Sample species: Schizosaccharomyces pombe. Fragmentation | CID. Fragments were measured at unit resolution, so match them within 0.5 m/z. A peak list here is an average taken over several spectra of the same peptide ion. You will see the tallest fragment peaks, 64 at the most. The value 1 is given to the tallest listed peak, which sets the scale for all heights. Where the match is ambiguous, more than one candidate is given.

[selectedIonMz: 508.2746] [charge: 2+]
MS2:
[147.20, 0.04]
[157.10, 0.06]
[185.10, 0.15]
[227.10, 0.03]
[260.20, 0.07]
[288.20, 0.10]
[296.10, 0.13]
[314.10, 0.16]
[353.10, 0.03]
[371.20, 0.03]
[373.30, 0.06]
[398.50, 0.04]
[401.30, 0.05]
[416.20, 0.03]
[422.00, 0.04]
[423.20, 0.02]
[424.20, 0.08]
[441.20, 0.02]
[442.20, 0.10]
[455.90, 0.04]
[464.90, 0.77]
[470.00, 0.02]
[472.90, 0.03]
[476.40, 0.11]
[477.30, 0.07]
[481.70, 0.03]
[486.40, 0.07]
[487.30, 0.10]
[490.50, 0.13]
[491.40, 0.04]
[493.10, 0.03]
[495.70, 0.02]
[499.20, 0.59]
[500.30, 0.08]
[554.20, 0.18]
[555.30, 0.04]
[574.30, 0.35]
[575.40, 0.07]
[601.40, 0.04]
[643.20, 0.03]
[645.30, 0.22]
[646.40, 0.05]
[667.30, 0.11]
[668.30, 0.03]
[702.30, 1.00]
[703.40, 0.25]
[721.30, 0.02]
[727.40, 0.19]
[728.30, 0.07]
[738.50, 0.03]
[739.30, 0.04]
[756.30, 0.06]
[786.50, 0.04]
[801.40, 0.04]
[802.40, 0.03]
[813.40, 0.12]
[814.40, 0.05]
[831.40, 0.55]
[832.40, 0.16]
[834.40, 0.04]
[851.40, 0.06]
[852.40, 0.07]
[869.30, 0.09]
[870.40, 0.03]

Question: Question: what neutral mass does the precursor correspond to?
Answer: By the relation M = (m/z − 1.00728) × 2, M is 1014.535 Da.

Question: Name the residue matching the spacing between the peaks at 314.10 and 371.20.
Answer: The distance between the peaks is 57.10, which fits the residue mass of glycine (G), 57.02.

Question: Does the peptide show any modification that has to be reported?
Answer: No, nothing to report.

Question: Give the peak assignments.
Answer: 147.20: y1; 157.10: a2; 185.10: b2; 260.20: y2; 296.10: b3-H2O; 314.10: b3; 353.10: b4-H2O; 371.20: b4; 373.30: y3; 416.20: y8 2+; 424.20: b5-H2O; 442.20: b5; 464.90: y9 2+; 487.30: y4; 499.20: parent-H2O 2+; 574.30: y5; 575.40: y5 13C; 643.20: b7; 645.30: y6; 646.40: y6 13C; 702.30: y7; 703.40: y7 13C; 739.30: b8-NH3; 756.30: b8; 813.40: y8-H2O; 831.40: y8; 832.40: y8 13C; 851.40: b9-H2O; 852.40: b9-NH3; 869.30: b9; 870.40: b9 13C

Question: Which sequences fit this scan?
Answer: SPEGASNLLK (99%)